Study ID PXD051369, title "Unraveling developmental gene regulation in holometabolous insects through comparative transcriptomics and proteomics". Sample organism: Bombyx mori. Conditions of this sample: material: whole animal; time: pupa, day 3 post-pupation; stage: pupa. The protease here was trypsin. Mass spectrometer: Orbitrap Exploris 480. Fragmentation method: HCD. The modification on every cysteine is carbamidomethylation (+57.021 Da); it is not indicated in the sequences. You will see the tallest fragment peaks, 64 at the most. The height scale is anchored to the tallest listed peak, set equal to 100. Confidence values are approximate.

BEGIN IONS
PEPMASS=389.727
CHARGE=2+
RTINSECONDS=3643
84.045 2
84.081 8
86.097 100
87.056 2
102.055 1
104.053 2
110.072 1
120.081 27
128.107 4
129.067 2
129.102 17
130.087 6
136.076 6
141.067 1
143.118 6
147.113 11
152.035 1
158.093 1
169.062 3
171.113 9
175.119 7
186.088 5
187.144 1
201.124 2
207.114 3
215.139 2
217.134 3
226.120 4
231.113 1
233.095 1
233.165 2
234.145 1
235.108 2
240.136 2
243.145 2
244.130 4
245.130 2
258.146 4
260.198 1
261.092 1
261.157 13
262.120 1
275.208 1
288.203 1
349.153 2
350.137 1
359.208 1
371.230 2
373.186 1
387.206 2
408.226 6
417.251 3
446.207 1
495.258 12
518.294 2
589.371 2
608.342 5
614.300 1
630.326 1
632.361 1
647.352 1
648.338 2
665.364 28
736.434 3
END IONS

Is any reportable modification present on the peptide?
No, nothing to report.

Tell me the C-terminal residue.
Lysine, K.

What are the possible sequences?
IGLSFNK
Assignment confidence: high, 99%

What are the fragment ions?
{"86.097": "imm(L/I)", "665.364": "y6", "120.081": "imm(F)", "129.102": "y1-H2O", "261.157": "y2", "495.258": "y4", "147.113": "y1", "171.113": "b2", "84.081": "imm(K-NH3)", "408.226": "y3", "143.118": "a2", "130.087": "y1-NH3", "608.342": "y5", "258.146": "GLS internal", "244.130": "y2-NH3", "207.114": "SF-CO internal", "235.108": "SF internal", "371.230": "b4", "518.294": "b5", "87.056": "imm(N)", "243.145": "y2-H2O", "201.124": "LS internal", "349.153": "SFN internal", "240.136": "GLS-H2O internal", "648.338": "y6-NH3", "647.352": "y6-H2O", "262.120": "FN internal"}